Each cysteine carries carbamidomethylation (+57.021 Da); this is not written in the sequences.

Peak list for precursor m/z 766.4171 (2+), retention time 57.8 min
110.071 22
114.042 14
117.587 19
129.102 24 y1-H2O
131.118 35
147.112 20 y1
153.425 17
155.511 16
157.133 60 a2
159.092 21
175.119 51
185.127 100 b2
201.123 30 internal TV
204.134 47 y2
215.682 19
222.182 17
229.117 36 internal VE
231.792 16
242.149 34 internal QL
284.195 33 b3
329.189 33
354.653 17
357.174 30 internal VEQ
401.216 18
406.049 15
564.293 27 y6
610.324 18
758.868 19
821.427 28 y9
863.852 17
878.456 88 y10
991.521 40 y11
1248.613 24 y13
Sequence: ALVEQLGGTVSSSVGK (probable)
PTMs: none
Formula: C65H114N18O24
Calculated monoisotopic mass: 1530.8253 Da
Mass error: -3.7 ppm
Matched intensity: 62%
Bonds covered: 8 of 15
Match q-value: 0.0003
From protein: DNA ligase (ligA, A0A0K2GCN1)
Location: 650-665
Taxon: Nitrospira moscoviensis
Measured neutral mass: 1530.820 Da
Order taken from the database: A1-L2, E4-Q5, G8-V10, S11-V14

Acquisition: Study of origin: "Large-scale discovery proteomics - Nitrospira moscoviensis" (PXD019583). Sample from Nitrospira moscoviensis. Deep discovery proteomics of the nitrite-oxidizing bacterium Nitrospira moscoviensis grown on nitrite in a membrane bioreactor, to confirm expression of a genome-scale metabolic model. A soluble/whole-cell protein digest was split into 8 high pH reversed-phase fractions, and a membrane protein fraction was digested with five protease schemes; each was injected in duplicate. Conditions of this sample: run type: fraction series; strain: M-1; genome: NZ_CP011801.1; material: cells; medium: NOB mineral salts medium with nitrite; setting: membrane bioreactor, steady state; extract: soluble protein fraction, high pH reversed-phase fractionated; fraction: high pH fraction 5. The digesting enzyme was trypsin. Instrument: Q Exactive.